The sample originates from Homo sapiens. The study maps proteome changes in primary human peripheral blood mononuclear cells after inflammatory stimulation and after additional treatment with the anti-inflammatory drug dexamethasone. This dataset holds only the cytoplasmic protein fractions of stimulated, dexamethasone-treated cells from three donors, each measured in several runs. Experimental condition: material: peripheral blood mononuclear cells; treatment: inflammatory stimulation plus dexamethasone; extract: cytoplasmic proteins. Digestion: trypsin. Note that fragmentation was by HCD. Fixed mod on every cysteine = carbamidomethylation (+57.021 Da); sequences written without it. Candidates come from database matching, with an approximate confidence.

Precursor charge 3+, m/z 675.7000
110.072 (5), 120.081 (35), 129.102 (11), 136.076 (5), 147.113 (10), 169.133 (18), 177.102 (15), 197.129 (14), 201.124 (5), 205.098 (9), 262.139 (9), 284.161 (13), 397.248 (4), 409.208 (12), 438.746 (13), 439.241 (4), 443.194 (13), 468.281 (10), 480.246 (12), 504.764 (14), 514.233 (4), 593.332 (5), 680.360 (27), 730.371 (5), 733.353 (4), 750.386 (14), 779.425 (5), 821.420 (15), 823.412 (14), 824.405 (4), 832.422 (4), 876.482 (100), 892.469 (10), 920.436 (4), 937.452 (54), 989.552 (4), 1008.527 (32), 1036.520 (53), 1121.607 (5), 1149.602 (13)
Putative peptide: GFLSRFDNVLPVSLAFDK (confidence 0.99)
Mods: none
Formula: C95H145N23O26
Monoisotopic mass: 2024.0731 Da
Precursor error: +2.5 ppm
Share of listed intensity explained: 83%
From protein: Ubiquitin-like modifier-activating enzyme ATG7 (ATG7, O95352)
Position in protein: 628-645
Residues the ladder does not order: G1-F2, L3-D7
Peak annotations: 120.081 (immonium F); 129.102 (y(1)-18); 147.113 (y(1)); 169.133 (int(PV-28)); 177.102 (a(2)); 197.129 (int(PV)); 201.124 (int(LS)); 205.098 (b(2)); 262.139 (y(2)); 284.161 (int(PVS)); 397.248 (int(LPVS)); 409.208 (y(3)); 438.746 (y(8)(2+)); 468.281 (int(PVSLA)); 480.246 (y(4)); 593.332 (y(5)); 680.360 (y(6)); 779.425 (y(7)); 823.412 (b(7)); 876.482 (y(8)); 920.436 (b(8)-17); 937.452 (b(8)); 1008.527 (a(9)); 1036.520 (b(9)); 1121.607 (a(10)); 1149.602 (b(10))